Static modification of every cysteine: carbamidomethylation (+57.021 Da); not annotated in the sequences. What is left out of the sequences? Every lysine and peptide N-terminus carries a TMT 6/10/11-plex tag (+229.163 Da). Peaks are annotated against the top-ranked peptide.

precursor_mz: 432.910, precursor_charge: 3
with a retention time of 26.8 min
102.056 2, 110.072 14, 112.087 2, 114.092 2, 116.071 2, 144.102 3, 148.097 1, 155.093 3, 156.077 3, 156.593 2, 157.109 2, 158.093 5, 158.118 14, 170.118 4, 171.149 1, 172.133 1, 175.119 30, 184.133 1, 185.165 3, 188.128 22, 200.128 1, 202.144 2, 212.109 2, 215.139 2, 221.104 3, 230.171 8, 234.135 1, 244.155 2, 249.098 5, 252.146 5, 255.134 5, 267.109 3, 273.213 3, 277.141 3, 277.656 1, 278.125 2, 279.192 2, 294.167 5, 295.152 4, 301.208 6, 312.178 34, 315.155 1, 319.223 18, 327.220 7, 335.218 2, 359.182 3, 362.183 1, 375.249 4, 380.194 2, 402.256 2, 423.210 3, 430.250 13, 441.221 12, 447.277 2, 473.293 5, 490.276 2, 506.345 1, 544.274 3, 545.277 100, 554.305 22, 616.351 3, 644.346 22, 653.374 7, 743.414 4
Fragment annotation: y1 +R = 175.119; y2 +H = 312.178; y2²⁺ = 156.593; y3 +E = 441.221; y4 +L = 554.305; y4²⁺ = 277.656; y5 +V = 653.374; b1 +A = 301.208; b2 +E = 430.250; b3 +D = 545.277; b4 +V = 644.346; b5 +V = 743.414; y1-H2O = 157.109; y1-NH3 = 158.093; y2-H2O = 294.167; y2-NH3 = 295.152; y3-H2O = 423.210; y3-H2O²⁺ = 212.109; a1 = 273.213; a2 = 402.256; a4 = 616.351; int(EH-H2O) = 249.098; int(EH) = 267.109; int(LEH-H2O) = 362.183; int(LEH) = 380.194; E immonium = 102.056; H immonium = 110.072; R-NH3 immonium = 112.087; cleaved tag = 230.171
Top candidate: AEDVVLEHR (very strong)
Explained intensity: 70%; Species: Mus musculus; Precursor neutral mass: 1295.708 Da; Stretches of unproven order: none

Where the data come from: Sample from Mus musculus. Sample details: strain: C57BL/6 background; material: tibialis anterior muscle; health: mixed: healthy and Duchenne muscular dystrophy models; time: 16 weeks of age; multiplexed genotypes: wild type, mdx, mdx52 (3 mice each); fraction: IEF fraction 55. Protease for the digest: trypsin. The spectra come from Q Exactive, and fragmentation was by HCD.